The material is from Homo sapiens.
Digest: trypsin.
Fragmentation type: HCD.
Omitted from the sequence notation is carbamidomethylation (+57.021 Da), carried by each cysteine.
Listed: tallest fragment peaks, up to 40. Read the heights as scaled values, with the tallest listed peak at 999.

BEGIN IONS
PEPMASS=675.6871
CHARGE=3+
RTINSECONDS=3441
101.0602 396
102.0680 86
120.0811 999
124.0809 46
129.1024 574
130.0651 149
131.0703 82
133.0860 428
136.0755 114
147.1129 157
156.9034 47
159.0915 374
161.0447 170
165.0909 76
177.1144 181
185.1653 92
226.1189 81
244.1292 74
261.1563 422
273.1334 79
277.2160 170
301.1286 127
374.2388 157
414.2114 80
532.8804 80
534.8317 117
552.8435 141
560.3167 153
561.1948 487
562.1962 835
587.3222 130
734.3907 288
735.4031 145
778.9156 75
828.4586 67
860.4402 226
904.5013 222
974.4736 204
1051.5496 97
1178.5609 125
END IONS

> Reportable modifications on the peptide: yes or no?
None to report.

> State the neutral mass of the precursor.
Take the m/z, subtract 1.00728, multiply what remains by 3, and you get 2024.039 Da.

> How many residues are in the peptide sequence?
16 residues long.

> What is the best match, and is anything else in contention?
1. KIVMDFLGFNWNWINK [0.99]

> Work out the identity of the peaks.
imm(F)	120.0811
y1-H2O+	129.1024
y1+	147.1129
imm(W)	159.0915
y2-NH3+	244.1292
y2+	261.1563
NW-CO internal	273.1334
NW internal	301.1286
y3+	374.2388
NWI internal	414.2114
y4+	560.3167
b5+	587.3222
b6+	734.3907
y6+	860.4402
b8+	904.5013
y7+	974.4736
b9+	1051.5496
y9+	1178.5609

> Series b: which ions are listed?
b5, b6, b8 and b9.